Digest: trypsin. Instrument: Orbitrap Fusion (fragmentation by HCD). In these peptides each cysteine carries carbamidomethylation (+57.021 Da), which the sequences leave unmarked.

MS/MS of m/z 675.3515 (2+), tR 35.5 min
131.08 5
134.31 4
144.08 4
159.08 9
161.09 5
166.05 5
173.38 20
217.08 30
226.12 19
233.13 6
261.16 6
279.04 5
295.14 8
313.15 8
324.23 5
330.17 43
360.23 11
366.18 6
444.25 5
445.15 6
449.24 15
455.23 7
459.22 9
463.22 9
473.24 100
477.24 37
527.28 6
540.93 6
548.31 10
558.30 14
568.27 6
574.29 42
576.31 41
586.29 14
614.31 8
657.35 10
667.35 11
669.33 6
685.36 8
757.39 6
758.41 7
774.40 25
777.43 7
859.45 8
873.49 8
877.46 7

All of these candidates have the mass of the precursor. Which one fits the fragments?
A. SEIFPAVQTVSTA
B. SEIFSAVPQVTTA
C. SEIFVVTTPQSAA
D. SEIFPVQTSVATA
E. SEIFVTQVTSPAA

SEIFVVTTPQSAA (C). Match counts for b and y ions: 4 for A, 3 for B, 9 for C, 4 for D and 6 for E.

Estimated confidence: confident
Peak labels: 161.09 (y2); 473.24 (y5); 574.29 (y6); 774.40 (y8); 217.08 (b2); 330.17 (b3); 477.24 (b4); 576.31 (b5); 877.46 (b8); 455.23 (y5-H2O); 459.22 (b4-H2O); 558.30 (b5-H2O); 758.41 (b7-H2O); 859.45 (b8-H2O); 449.24 (a4); 548.31 (a5); 131.08 (int. SA-CO); 159.08 (int. SA); 226.12 (int. PQ); 295.14 (int. PQS-H2O); 313.15 (int. PQS); 360.23 (int. IFV)